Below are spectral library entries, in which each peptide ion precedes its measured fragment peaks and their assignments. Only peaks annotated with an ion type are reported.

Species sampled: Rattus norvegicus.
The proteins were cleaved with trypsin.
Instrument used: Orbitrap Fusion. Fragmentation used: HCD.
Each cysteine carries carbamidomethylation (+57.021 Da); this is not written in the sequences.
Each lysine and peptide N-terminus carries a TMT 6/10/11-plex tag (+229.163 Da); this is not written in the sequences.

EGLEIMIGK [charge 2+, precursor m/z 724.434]
230.170 ... 100% [tag ion]
243.134 ... 3% [internal-LE]
300.155 ... 5% [internal-GLE]
331.218 ... 25% [a(1)]
359.213 ... 40% [b(1)]
376.276 ... 33% [y(1)]
388.240 ... 4% [a(2)]
413.240 ... 3% [internal-GLEI]
416.235 ... 28% [b(2)]
433.298 ... 49% [y(2)]
501.324 ... 22% [a(3)]
529.319 ... 30% [b(3)]
546.382 ... 29% [y(3)]
630.367 ... 21% [a(4)]
658.362 ... 95% [b(4)]
677.423 ... 39% [y(4)]
715.430 ... 3% [p-H2O++]
743.450 ... 12% [a(5)]
771.446 ... 57% [b(5)]
790.507 ... 20% [y(5)]
874.493 ... 6% [a(6)]
884.468 ... 4% [b(6)-H2O]
902.487 ... 53% [b(6)]
919.550 ... 14% [y(6)]
987.577 ... 2% [a(7)]
1015.571 ... 20% [b(7)]
1032.632 ... 3% [y(7)]
1072.595 ... 4% [b(8)]
1089.655 ... 14% [y(8)]
Chance of being right: 0.99

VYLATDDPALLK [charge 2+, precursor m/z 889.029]
136.076 ... 8% [immonium Y]
141.102 ... 4% [internal-PA-CO]
169.097 ... 6% [internal-PA]
213.086 ... 3% [internal-DP]
230.170 ... 100% [tag ion]
249.159 ... 3% [internal-YL-CO]
277.155 ... 2% [internal-YL]
282.181 ... 6% [internal-PAL]
284.124 ... 4% [internal-DPA]
301.244 ... 32% [a(1)]
329.239 ... 45% [b(1)]
332.109 ... 4% [internal-TDD]
376.276 ... 25% [y(1)]
403.145 ... 4% [internal-ATDD]
464.307 ... 9% [a(2)]
489.360 ... 14% [y(2)]
492.302 ... 41% [b(2)]
577.391 ... 6% [a(3)]
602.444 ... 8% [y(3)]
605.386 ... 22% [b(3)]
648.429 ... 2% [a(4)]
673.479 ... 3% [y(4)]
676.424 ... 12% [b(4)]
770.534 ... 26% [y(5)]
777.470 ... 3% [b(5)]
885.562 ... 2% [y(6)]
892.497 ... 4% [b(6)]
1007.524 ... 17% [b(7)]
1175.614 ... 4% [b(9)]
Chance of being right: 0.99

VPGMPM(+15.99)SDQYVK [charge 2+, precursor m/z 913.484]
136.076 ... 1% [immonium Y]
155.081 ... 6% [internal-PG]
230.170 ... 100% [tag ion]
244.093 ... 2% [internal-DQ]
245.095 ... 2% [internal-PM(+15.99)]
286.122 ... 2% [internal-PGM]
301.244 ... 34% [a(1)]
329.239 ... 29% [b(1)]
331.125 ... 1% [internal-SDQ]
332.127 ... 1% [internal-PM(+15.99)S]
376.276 ... 23% [y(1)]
447.154 ... 2% [internal-PM(+15.99)SD]
455.319 ... 1% [a(3)]
475.344 ... 10% [y(2)]
483.313 ... 6% [b(3)]
494.188 ... 1% [internal-SDQY]
586.358 ... 5% [a(4)]
614.353 ... 6% [b(4)]
638.407 ... 7% [y(3)]
749.439 ... 4% [y(4)-NH3]
766.464 ... 9% [y(4)]
881.489 ... 6% [y(5)]
968.523 ... 4% [y(6)]
1051.557 ... 3% [y(7)-CH4SO]
1148.611 ... 6% [y(8)-CH4SO]
1433.723 ... 3% [y(11)-CH4SO]
Chance of being right: 0.95